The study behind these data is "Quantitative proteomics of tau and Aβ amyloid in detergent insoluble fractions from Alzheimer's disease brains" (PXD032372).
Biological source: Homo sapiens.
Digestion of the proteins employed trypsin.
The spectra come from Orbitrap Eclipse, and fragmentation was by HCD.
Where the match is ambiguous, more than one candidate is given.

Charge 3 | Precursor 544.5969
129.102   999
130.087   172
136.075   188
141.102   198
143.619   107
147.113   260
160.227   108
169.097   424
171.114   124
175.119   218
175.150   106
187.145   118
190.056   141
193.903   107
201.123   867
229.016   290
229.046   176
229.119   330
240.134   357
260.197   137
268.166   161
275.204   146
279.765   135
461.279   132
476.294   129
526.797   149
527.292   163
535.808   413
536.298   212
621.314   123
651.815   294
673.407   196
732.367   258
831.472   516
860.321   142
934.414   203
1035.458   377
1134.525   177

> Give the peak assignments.
147.11 y1+ +K, 275.20 y2+ +K, 461.28 y4+ +AD, 934.41 y8+, 1035.46 y9+ +T, 1134.53 y10+ +V, 651.82 y12++ +PA, 229.12 b2+ +DL, 129.10 y1-H2O+, 130.09 y1-NH3+, 201.12 a2+, 268.17 internal-PAV

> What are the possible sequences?
* DLTPAVTDNDEADKK (99%)

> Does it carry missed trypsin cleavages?
The enzyme failed to cut after K14, giving a count of 1.

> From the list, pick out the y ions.
y1, y2, y4, y8, y9, y10 and y12.

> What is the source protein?
Selenocysteine-specific elongation factor (EEFSEC, P57772), residues 383 to 397.

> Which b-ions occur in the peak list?
b2.